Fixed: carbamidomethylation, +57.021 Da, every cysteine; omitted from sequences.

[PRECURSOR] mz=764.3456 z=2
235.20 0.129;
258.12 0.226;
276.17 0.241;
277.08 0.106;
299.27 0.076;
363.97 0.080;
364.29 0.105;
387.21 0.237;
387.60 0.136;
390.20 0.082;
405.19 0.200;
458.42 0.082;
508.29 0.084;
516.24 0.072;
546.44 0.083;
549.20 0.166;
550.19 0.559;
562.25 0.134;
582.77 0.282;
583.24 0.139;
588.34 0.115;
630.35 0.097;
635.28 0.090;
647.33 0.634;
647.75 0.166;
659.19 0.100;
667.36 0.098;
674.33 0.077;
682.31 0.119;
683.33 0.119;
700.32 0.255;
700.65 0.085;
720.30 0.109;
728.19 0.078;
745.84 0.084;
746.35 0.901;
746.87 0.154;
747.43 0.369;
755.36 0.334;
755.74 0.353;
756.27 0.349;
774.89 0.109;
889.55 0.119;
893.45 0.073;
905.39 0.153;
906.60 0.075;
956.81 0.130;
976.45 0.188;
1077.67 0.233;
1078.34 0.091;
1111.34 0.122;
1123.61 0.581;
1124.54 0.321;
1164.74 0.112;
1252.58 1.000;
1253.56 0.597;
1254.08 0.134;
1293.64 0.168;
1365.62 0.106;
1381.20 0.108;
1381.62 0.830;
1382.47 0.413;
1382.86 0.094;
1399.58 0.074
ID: YAESTANRTEEEK
Conf.: near certain
Runners-up: none in contention
Formula: C62H98N18O27
Theoretical neutral mass: 1526.6849 Da
Matched intensity: 56%
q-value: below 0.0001
Source protein: Pyruvate phosphate dikinase AMP/ATP-binding domain-containing protein (AB1Y20_016563, A0AB34IA73)
Position in protein: 669-681
Taxon: Prymnesium parvum
Observed mass: 1526.677 Da
Order not fixed by the main ion series: Y1-A2, T5-A6, N7-R8, T9-E10
Ion assignments: 235.20 = b2, 258.12 = y2-H2O, 276.17 = y2, 364.29 = b3, 387.21 = y3-H2O or y6-H2O^2+, 405.19 = y3, 516.24 = y4-H2O, 562.25 = b10^2+, 582.77 = y10^2+, 635.28 = y5, 647.33 = y11^2+, 720.30 = b7-NH3, 755.74 = precursor-H2O^2+, 756.27 = precursor-NH3^2+, 893.45 = b8, 905.39 = y7, 976.45 = y8 or b9-H2O, 1077.67 = y9, 1123.61 = b10, 1124.54 = b10 iso1, 1252.58 = b11, 1253.56 = b11 iso1, 1293.64 = y11, 1381.62 = b12, 1382.47 = b12 iso1

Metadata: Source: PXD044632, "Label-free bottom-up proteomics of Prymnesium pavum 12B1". Sampled organism(s): Prymnesium parvum. Experimental condition: strain: 12B1; material: lyophilized cell pellet; extract: tryptic peptides (urea/SDS lysate). The proteins were cleaved with trypsin. For these measurements the instrument was Orbitrap Fusion and fragmentation was done by CID. MS2 resolution: low (0.5 m/z tolerance).